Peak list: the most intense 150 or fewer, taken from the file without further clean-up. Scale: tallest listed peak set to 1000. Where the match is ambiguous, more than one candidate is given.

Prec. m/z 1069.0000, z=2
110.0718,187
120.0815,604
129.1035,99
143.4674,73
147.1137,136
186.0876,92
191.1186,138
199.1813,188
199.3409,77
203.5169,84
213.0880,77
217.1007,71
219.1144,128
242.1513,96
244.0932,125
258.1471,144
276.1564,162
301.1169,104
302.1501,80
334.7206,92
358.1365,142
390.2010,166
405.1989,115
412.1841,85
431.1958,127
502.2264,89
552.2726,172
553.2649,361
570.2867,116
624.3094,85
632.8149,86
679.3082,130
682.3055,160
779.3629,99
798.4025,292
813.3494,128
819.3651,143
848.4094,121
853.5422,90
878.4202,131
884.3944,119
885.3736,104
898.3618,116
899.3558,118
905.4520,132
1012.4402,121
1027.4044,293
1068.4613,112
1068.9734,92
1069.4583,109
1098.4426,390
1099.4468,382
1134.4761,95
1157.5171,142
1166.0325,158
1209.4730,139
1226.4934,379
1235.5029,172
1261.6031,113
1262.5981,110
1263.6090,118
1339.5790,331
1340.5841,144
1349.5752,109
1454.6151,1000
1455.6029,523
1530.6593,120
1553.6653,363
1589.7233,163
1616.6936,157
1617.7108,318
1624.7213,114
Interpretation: ILDGNAVDLQAEC[Carbamidomethyl]DAFEEK
P(correct): 0.99
Modified residues: carbamidomethylation on C13; Molecular formula: C90H141N23O35S; Bond coverage: 13 of 18; Species: Homo sapiens
Assignments: [(1454.6151, "y12"), (120.0815, "imm F"), (1098.4426, "y9"), (1099.4468, "y9 13C"), (1226.4934, "y10"), (1553.6653, "y13"), (1339.5790, "y11"), (1027.4044, "y8"), (798.4025, "b8"), (199.1813, "a2"), (552.2726, "y4"), (276.1564, "y2"), (258.1471, "y2-H2O"), (1340.5841, "y11 13C"), (358.1365, "int. DGNA"), (1209.4730, "y10-NH3"), (191.1186, "int. AF-CO"), (147.1137, "y1"), (219.1144, "int. AF"), (1012.4402, "y18^2+"), (898.3618, "y7"), (405.1989, "y3"), (1624.7213, "y14"), (129.1035, "y1-H2O"), (242.1513, "int. LQ"), (186.0876, "int. NA")]

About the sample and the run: The sample derives from Homo sapiens. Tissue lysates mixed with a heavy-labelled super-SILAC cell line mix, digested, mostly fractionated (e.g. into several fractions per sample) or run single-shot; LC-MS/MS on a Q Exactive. Sample conditions: material: cell line. Fragmentation mode: HCD.